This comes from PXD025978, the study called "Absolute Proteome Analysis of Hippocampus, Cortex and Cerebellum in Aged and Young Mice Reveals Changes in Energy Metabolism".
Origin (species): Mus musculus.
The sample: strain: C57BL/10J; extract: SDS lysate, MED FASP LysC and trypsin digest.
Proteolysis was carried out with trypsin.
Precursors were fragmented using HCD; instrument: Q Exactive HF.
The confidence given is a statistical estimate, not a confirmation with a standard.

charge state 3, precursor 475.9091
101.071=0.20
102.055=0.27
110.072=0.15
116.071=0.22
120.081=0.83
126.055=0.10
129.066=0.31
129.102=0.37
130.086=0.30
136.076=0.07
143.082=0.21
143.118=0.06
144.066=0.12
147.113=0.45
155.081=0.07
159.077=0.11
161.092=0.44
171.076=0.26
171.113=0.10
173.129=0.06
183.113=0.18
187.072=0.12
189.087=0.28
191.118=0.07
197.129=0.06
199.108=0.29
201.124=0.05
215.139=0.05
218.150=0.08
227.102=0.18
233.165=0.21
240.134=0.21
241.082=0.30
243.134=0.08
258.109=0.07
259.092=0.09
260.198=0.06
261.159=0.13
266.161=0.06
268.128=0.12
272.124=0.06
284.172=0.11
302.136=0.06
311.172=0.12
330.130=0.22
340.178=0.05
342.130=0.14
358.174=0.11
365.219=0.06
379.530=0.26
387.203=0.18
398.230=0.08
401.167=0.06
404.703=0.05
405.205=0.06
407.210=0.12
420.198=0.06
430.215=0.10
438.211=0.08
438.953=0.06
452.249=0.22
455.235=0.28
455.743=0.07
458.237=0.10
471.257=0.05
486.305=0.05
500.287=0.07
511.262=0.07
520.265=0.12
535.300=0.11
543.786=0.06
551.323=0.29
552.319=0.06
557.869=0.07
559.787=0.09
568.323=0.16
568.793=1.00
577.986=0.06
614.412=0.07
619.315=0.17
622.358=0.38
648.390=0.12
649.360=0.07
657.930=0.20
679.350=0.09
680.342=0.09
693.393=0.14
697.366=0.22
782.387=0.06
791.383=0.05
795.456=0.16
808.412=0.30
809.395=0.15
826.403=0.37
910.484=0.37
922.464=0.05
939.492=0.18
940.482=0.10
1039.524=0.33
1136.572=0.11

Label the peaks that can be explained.
147.11 = y1 +K | 535.30 = y4 +RMT | 648.39 = y5 +I | 795.46 = y6 +F | 398.23 = y6(2+) | 910.48 = y7 +D | 455.74 = y7(2+) | 1039.52 = y8 +E | 520.27 = y8(2+) | 1136.57 = y9 +P | 568.79 = y9(2+) | 379.53 = y9(3+) | 619.32 = y10(2+) +T | 189.09 = b2 +TS | 129.10 = y1-H2O | 130.09 = y1-NH3 | 116.07 = y2-NH3(2+) | 511.26 = y8-H2O(2+) | 559.79 = y9-H2O(2+) | 171.08 = b2-H2O | 272.12 = b3-H2O | 161.09 = a2 | 342.13 = internal PED | 102.06 = E immonium | 120.08 = F immonium

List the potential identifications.
TSTPEDFIRMTK
Match confidence: high, 99%
Close rivals: n/a